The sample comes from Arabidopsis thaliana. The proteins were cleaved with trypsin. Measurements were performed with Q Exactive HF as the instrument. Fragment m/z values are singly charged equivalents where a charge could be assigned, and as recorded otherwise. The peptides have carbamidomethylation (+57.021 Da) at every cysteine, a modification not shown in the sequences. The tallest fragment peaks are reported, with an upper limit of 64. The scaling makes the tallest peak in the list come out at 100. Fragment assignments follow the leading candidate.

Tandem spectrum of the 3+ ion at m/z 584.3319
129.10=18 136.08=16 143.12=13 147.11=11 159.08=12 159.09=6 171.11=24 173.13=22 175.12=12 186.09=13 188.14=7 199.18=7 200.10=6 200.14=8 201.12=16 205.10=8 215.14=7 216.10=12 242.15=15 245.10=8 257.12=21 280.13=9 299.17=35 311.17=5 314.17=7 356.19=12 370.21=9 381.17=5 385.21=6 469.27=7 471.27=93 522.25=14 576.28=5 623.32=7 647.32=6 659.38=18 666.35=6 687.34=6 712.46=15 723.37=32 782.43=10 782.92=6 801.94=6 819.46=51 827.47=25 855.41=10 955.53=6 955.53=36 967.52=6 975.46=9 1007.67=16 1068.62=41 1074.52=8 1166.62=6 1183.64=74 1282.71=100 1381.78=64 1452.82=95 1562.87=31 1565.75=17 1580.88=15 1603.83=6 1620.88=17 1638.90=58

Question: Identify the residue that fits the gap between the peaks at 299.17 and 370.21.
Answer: Measured gap 71.04 versus residue mass 71.04: a match to alanine (A).

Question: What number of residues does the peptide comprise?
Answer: 16 residues in total.

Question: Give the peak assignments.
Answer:
175.12: y1+ +R
471.27: y4+ +PQA
827.47: y7+ +DKI
955.53: y8+ +Q
1068.62: y9+ +I
1183.64: y10+ +D
1282.71: y11+ +V
1381.78: y12+ +V
1452.82: y13+ +A
1580.88: y14+ +Q
819.46: y15++ +G
171.11: b2+ +IG
299.17: b3+ +Q
370.21: b4+ +A
1166.62: y10-NH3+
1562.87: y14-H2O+
782.43: y14-NH3++
1620.88: y15-NH3+
666.35: b7-NH3+
143.12: a2+
186.09: internal-GQ
200.10: internal-QA
242.15: internal-IQ
257.12: internal-GQA
314.17: internal-VVD
356.19: internal-GQAV
385.21: internal-AVVD

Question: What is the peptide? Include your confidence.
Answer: IGQAVVDIQDKIPQAR (99%)

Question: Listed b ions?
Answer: b2, b3 and b4.

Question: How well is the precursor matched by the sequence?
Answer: Theoretical m/z = 584.3319, thus error = +0.1 ppm.

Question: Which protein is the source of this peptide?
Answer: Protein FORGETTER 1 (FGT1, F4IF36), residues 409 to 424 (shared; other genes: 3).

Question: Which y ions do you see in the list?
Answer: y1, y4, y7, y8, y9, y10, y11, y12, y13, y14 and y15.